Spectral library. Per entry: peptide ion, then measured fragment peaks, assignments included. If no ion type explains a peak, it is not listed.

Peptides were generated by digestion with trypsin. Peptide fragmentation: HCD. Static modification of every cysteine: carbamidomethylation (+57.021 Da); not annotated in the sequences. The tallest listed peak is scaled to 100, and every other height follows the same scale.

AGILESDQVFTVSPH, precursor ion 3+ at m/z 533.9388
120.081|100(immonium F) 129.065|5(b2) 156.077|31(y1) 235.119|15(y2-H2O) 242.150|9(b3)
253.129|26(y2) 331.125|3(int SDQ) 340.160|8(y3) 540.277|3(y5) 687.345|3(y6)
ID confidence: 0.99

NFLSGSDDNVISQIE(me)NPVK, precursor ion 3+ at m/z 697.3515
147.112|42(y1) 234.123|100(a2) 246.181|11(y2) 262.117|47(b2) 311.170|15(int NPV)
329.179|15(int ISQ) 343.233|74(y3) 375.201|44(b3) 440.251|15(y4-NH3) 457.277|30(y4)
600.335|20(y5) 713.424|16(y6) 928.509|37(y8) 1041.591|17(y9)
ID confidence: 0.90